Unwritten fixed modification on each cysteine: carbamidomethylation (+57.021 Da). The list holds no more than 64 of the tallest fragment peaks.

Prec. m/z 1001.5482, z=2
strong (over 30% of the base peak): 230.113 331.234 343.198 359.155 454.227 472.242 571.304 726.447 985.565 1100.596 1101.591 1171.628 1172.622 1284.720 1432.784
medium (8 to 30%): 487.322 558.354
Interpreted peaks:
331.234 → y3
487.322 → y5
558.354 → y6
726.447 → y8
985.565 → y11
1100.596 → y12
1171.628 → y13
1284.720 → y14
230.113 → b3
343.198 → b4
472.242 → b5
571.304 → b6
454.227 → b5-18
1101.591 → y12 iso1
1172.622 → y13 iso1
Leading candidate: SAAIEVFLADGTTPAAGVALK, very high
PTMs: none; Formula: C90H148N22O29; Explained intensity: 88%; Cleavages seen: 12 of 20; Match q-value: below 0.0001; Order taken from the database: S1-A3, G11-T13, P14-A15, G17-V18, A19-K21

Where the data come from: The sample under study is from Microbacterium sp. Sample details: strain: Viu2A. The protein sample was treated with trypsin for digestion. The instrument was Q Exactive HF.